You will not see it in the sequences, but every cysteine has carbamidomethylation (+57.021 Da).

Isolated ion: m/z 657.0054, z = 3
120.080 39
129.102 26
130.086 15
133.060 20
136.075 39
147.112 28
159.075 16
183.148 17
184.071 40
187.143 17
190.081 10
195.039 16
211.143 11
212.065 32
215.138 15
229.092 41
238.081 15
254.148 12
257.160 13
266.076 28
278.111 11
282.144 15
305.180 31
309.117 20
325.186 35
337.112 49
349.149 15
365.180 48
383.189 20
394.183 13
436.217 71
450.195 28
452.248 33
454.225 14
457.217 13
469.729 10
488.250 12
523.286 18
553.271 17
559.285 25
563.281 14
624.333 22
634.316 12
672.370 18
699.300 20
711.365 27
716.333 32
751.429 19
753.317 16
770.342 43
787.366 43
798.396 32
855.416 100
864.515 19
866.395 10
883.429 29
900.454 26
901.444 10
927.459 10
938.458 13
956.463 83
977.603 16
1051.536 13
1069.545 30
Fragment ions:
y1: 147.112
y3: 305.180
y4: 452.248
y5: 523.286
y6: 624.333
y7: 711.365
y8: 798.396
y9: 855.416
y10: 956.463
y11: 1069.545
b2: 229.092
b5: 553.271
b6: 716.333
b7: 787.366
b8: 900.454
y1-H2O: 129.102
y1-NH3: 130.086
y10-H2O: 938.458
y10-H2O(2+): 469.729
y11-H2O: 1051.536
b2-NH3: 212.065
b3-NH3: 309.117
b6-NH3: 699.300
b7-NH3: 770.342
b8-NH3: 883.429
internal-TG: 159.075
internal-PL-CO: 183.148
internal-LT-CO: 187.143
internal-PL: 211.143
internal-LT: 215.138
internal-NY: 278.111
internal-NPL: 325.186
internal-NYA: 349.149
internal-PLNY: 488.250
internal-PLNYA: 559.285
internal-PLNYAI: 672.370
imm F: 120.080
imm Y: 136.075
ID: NNPLNYAILTGSSTAFSAK (99%)
PTMs: none | Calculated monoisotopic mass: 1967.9953 Da | Mass error: -0.4 ppm | Backbone bonds with an ion: 14 of 18 | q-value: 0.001 | Protein match: Dolichyl-diphosphooligosaccharide--protein glycosyltransferase 48 kDa subunit (ddost, Q54E62) | Taxon: Dictyostelium discoideum | Measured neutral mass: 1967.994 Da | Residues the ladder does not order: P3-N5, S17-A18

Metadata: The study's record names Dictyostelium discoideum and Salmonella enterica subsp. enterica serovar Typhimurium str. 14028S. The proteins underwent trypsin digestion. The peptide ions were fragmented by HCD; the mass spectrometer was Q Exactive.